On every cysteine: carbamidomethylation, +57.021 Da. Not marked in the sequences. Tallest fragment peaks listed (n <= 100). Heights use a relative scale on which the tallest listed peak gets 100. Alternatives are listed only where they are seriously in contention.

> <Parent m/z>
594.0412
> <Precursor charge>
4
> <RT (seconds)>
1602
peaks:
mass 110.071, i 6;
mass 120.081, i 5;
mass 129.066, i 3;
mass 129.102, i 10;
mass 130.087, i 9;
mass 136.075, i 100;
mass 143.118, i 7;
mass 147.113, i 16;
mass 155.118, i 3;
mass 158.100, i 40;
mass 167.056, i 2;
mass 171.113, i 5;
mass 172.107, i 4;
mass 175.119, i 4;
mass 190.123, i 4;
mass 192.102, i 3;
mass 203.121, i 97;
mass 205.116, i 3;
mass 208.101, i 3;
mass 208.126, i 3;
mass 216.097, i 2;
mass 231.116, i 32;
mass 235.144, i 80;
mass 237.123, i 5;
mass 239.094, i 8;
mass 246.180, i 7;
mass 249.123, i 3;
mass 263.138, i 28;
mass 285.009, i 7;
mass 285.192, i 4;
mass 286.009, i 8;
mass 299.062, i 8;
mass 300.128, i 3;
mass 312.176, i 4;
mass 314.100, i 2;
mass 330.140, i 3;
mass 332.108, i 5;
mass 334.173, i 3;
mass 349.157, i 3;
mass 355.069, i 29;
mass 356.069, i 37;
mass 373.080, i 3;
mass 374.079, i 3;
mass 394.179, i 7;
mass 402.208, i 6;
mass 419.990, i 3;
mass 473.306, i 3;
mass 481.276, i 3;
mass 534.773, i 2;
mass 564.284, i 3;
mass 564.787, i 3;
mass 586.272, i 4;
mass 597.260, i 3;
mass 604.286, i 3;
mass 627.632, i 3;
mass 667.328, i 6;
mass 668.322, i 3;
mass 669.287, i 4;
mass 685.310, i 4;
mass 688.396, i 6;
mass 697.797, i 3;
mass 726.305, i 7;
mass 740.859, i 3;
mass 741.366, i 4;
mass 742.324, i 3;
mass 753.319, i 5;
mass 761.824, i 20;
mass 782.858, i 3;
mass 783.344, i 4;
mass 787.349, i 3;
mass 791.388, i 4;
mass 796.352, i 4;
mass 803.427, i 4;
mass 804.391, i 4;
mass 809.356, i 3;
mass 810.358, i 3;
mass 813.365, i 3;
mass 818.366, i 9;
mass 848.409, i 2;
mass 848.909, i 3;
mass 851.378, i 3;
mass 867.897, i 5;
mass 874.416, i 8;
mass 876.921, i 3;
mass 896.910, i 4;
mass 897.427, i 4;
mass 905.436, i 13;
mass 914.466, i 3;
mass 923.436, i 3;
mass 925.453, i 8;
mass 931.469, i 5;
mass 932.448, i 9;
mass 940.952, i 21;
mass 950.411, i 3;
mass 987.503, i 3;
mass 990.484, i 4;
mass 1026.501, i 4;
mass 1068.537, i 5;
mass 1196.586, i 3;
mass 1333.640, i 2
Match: MVYVAGGNTFHQHQDTNNLVK
Estimated probability: 0.99
Chemical formula: C103H157N31O32S
Calculated mass: 2372.1332 Da
Precursor mass error: +1.1 ppm
Matched intensity: 61%
Cleavages seen: 17 of 20
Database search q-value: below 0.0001
Assignments:
* 136.075 = immonium Y
* 203.121 = a2
* 235.144 = int VY-28
* 231.116 = b2
* 263.138 = int VY
* 940.952 = y17(2+)
* 147.113 = y1
* 905.436 = y16(2+)
* 129.102 = y1-18
* 932.448 = y17-17(2+)
* 130.087 = y1-17
* 143.118 = int VA-28
* 394.179 = b3
* 246.180 = y2
* 110.071 = immonium H
* 688.396 = y6
* 667.328 = y11(2+)
* 171.113 = int VA
* 931.469 = y8
* 120.081 = immonium F
* 1068.537 = y9
* 803.427 = y7
* 896.910 = y16-17(2+)
* 791.388 = y13(2+)
* 741.366 = y12(2+) iso1
* 990.484 = y18(2+)
* 473.306 = y4
* 914.466 = y8-17
* 627.632 = y17(3+)
* 740.859 = y12(2+)
* 330.140 = int TNN
* 564.284 = b5
* 876.921 = y15(2+)
* 848.909 = y14(2+) iso1
* 249.123 = int TF
* 129.066 = int AG
* 1196.586 = y10
* 300.128 = int AGGN
* 334.173 = int YVA
* 216.097 = int NT
* 1333.640 = y11
* 534.773 = y9(2+)
* 848.409 = y14(2+)

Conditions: Digest: trypsin. Mass spectrometer: Q Exactive. Fragmentation method: HCD.